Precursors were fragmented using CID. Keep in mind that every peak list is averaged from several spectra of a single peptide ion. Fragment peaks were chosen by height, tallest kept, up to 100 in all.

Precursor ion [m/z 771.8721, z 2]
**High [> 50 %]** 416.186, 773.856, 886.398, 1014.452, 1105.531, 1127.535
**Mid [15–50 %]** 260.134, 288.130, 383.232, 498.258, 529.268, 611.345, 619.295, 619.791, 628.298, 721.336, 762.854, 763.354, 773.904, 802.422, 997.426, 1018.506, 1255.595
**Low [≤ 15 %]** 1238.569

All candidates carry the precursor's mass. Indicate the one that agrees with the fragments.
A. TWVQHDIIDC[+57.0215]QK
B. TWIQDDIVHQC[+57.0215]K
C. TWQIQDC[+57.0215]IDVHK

C fits best.

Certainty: 99%
Fragment ions: 260.134 a2 | 288.130 b2 | 383.232 y3 | 416.186 b3 | 498.258 y4 | 529.268 b4 | 611.345 y5 | 619.295 y10-H2O 2+ | 619.791 y10-NH3 2+ | 628.298 y10 2+ | 721.336 y11 2+ | 762.854 prec-H2O 2+ | 763.354 prec-NH3 2+ | 886.398 y7 | 997.426 y8-NH3 | 1014.452 y8 | 1127.535 y9 | 1238.569 y10-NH3 | 1255.595 y10